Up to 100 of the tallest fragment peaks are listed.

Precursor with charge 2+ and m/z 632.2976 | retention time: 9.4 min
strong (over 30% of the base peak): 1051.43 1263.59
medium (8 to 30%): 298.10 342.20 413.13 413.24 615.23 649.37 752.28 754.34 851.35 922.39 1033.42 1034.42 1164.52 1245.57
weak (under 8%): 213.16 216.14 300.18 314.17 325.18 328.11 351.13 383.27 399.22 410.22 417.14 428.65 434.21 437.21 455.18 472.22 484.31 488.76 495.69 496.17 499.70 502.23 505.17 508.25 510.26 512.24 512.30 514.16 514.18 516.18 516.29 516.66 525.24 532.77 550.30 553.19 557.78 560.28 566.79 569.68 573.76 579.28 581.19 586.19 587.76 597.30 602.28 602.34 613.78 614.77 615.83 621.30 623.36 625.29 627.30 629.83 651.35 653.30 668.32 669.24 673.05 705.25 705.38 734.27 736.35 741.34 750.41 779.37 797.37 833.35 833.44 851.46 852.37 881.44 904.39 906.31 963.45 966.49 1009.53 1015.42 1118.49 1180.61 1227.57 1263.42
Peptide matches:
1. VLEAVHTTDC[Trioxidation]K 0.90
Calculated monoisotopic mass: 1262.5813 Da
Intensity explained: 68%
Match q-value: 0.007
Protein: NADH:flavin oxidoreductase/NADH oxidase (Amuc_1951, B2UNP8)
Residues: 86-96
Species: Akkermansia muciniphila
Precursor neutral mass: 1262.581 Da
Stretches of unproven order: C10-K11
Fragment annotation: 213.16 [b2], 298.10 [y2], 314.17 [internal LEA], 342.20 [b3], 413.13 [y3], 413.24 [b4], 437.21 [internal EAVH], 455.18 [internal HTTD], 496.17 [y4-18], 514.18 [y4], 573.76 [y10-18^2+], 615.23 [y5], 649.37 [b6], 734.27 [y6-18], 750.41 [b7], 752.28 [y6], 833.35 [y7-18], 833.44 [b8-18], 851.35 [y7], 851.46 [b8], 904.39 [y8-18], 922.39 [y8], 966.49 [b9], 1033.42 [y9-18], 1034.42 [y9-17], 1051.43 [y9], 1164.52 [y10], 1263.59 [prec]

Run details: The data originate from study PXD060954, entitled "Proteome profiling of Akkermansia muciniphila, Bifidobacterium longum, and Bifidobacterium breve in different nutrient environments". Sample species: Akkermansia muciniphila ATCC BAA-835. Recorded for this sample: strain: ATCC BAA-835; treatment: monoculture; medium: BHI base medium; material: cell pellet; time: 24 h. Protease used: trypsin. Acquired on timsTOF Pro.